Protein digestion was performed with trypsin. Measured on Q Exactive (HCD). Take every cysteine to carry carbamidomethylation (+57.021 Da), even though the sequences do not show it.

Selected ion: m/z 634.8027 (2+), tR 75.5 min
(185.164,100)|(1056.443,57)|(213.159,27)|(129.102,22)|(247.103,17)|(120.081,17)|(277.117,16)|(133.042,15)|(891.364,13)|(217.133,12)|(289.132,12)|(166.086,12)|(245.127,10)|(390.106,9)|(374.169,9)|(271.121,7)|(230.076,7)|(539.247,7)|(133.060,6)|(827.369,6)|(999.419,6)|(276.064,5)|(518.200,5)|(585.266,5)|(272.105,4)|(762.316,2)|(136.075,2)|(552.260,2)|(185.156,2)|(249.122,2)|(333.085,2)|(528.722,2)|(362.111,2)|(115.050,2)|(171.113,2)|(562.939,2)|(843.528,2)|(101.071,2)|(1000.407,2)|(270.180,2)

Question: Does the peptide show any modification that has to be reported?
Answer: The answer is no.

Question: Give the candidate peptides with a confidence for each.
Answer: VIGGDCKPFEF
Assignment confidence: 99%
Lower-ranked matches: none

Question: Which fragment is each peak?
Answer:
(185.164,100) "a2"|(1056.443,57) "y9"|(213.159,27) "b2"|(129.102,22) "unassigned"|(247.103,17) "unassigned"|(120.081,17) "imm(F)"|(277.117,16) "y2-H2O"|(133.042,15) "imm(C(cam))"|(891.364,13) "unassigned"|(217.133,12) "int PF-CO"|(289.132,12) "int CK"|(166.086,12) "y1"|(245.127,10) "int PF"|(390.106,9) "int GGDC"|(374.169,9) "int PFE"|(271.121,7) "unassigned"|(230.076,7) "int GGD"|(539.247,7) "y4"|(133.060,6) "unassigned"|(827.369,6) "y6"|(999.419,6) "y8"|(276.064,5) "int DC"|(518.200,5) "unassigned"|(585.266,5) "y10^2+"|(272.105,4) "unassigned"|(762.316,2) "unassigned"|(136.075,2) "unassigned"|(552.260,2) "b10^2+"|(185.156,2) "unassigned"|(249.122,2) "unassigned"|(333.085,2) "int GDC"|(528.722,2) "y9^2+"|(362.111,2) "unassigned"|(115.050,2) "int GG"|(171.113,2) "int IG"|(562.939,2) "unassigned"|(843.528,2) "unassigned"|(101.071,2) "unassigned"|(1000.407,2) "unassigned"|(270.180,2) "b3"

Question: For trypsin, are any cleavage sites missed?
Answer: It has none.